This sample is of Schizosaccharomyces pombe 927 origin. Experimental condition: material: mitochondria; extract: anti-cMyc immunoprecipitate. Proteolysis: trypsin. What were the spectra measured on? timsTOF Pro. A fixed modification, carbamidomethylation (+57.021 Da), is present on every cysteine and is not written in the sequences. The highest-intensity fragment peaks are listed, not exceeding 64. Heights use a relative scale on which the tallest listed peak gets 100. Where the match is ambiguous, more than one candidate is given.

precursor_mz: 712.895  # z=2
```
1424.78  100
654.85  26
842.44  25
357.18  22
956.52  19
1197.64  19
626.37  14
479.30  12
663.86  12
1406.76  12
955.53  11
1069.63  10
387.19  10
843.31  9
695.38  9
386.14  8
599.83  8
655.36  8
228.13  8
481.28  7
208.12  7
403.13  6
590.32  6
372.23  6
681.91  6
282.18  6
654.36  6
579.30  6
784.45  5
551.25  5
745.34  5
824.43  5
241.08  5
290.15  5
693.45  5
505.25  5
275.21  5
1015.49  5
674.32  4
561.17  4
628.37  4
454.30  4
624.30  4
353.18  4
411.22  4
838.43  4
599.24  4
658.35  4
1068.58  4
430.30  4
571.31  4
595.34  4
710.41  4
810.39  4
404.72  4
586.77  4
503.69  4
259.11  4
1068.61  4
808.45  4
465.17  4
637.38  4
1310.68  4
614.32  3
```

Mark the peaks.
  228.13 b2+
  275.21 y2+
  357.18 b3+
  479.30 y4+
  590.32 y10-H2O++
  626.37 y5+
  654.36 y11-H2O++
  654.85 y11-NH3++
  695.38 y6-H2O+
  824.43 y7-H2O+
  842.44 y7+
  955.53 y8+
  1068.61 y9+
  1197.64 y10+
  1424.78 parent+

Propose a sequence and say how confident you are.
VQELLESFFGKK (prob. 99%)